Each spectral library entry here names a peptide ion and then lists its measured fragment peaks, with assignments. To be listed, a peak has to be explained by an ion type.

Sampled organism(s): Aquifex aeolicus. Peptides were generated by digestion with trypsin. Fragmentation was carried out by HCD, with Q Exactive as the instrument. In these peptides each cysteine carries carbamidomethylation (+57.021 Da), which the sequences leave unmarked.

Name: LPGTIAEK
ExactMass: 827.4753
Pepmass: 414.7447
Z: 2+
mz: [358.203, 618.346, 715.398, 183.149, 349.197, 201.087, 211.144, 482.295, 561.323, 347.194, 173.092, 155.081, 159.075, 258.144, 460.275]
int: [1000, 414, 358, 154, 127, 77, 75, 71, 71, 69, 67, 67, 47, 45, 39]
annotation: ["y7^2", "y6", "y7", "a2", "y7-H2O^2", "int AE", "b2", "b5", "y5", "y3", "int AE-CO", "int PG", "int GT", "y2-H2O", "y4"]
Posterior probability: 0.99